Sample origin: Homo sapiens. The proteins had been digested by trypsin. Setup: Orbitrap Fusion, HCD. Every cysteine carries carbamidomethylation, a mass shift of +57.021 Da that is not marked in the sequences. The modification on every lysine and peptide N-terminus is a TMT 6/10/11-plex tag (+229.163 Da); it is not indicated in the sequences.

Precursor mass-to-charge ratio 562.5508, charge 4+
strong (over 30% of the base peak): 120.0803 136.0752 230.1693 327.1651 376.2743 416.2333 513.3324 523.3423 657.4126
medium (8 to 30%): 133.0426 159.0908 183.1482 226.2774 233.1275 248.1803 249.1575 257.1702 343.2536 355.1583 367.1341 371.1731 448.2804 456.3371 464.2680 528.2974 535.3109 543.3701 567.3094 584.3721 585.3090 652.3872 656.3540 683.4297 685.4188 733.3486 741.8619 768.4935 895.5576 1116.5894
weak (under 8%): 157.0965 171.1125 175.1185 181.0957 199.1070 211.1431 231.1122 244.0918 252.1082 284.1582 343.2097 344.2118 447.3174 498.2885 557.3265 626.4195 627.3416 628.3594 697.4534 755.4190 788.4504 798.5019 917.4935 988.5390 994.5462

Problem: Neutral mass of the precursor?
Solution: By the relation M = (m/z − 1.00728) × 4, M is 2246.174 Da.

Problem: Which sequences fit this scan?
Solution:
  LLSNMEAQHNDLEFK 99%

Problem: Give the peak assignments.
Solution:
ion	m/z
imm(F)	120.08
intact tag	230.17
b1	343.25
int(HND)	367.13
y1	376.27
b2	456.34
y2	523.34
b3	543.37
y3	652.39
b4	657.41
b11-NH3++	733.35
b11++	741.86
b5	788.45
b6	917.49
b7	988.54
y6	994.55
b8	1116.59

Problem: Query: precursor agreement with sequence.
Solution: That is an error of -1.3 ppm, since the calculated m/z is 562.5516.

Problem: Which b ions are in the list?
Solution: b1, b2, b3, b4, b5, b6, b7, b8 and b11.

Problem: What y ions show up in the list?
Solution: y1, y2, y3 and y6.

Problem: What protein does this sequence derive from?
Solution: Golgin subfamily A member 4 (GOLGA4, Q13439), residues 1917 to 1931.